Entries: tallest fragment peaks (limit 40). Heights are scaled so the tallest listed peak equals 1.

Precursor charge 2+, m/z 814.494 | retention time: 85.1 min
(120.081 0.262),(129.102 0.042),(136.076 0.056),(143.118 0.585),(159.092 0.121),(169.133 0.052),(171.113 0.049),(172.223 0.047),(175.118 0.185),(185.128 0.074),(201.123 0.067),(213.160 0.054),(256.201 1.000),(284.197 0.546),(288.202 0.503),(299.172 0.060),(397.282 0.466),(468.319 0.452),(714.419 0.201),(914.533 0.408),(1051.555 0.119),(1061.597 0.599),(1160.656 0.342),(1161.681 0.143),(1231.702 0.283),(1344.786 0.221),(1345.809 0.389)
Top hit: [+57.0215]-LLLAVFVTPLTDLR
P(correct): 85%
Modifications: carbamidomethylation on the N-terminus
Molecular formula: C77H130N18O20
Monoisotopic mass: 1626.9709 Da
Explained intensity: 85%
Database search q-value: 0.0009
Organism: Homo sapiens
Precursor neutral mass: 1626.973 Da
Order taken from the database: V7-T8, P9-D12
Fragment assignments: 175.118 (y1), 288.202 (y2), 714.419 (y6), 914.533 (y8), 1061.597 (y9), 1160.656 (y10), 1231.702 (y11), 1344.786 (y12), 171.113 (b1), 284.197 (b2), 397.282 (b3), 468.319 (b4), 143.118 (a1), 256.201 (a2), 185.128 (internal-LA), 201.123 (internal-VT), 120.081 (immonium F)

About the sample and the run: Organism(s): Homo sapiens. Digestion of the proteins employed trypsin. The instrument in this experiment was Q Exactive HF; ions were fragmented by HCD.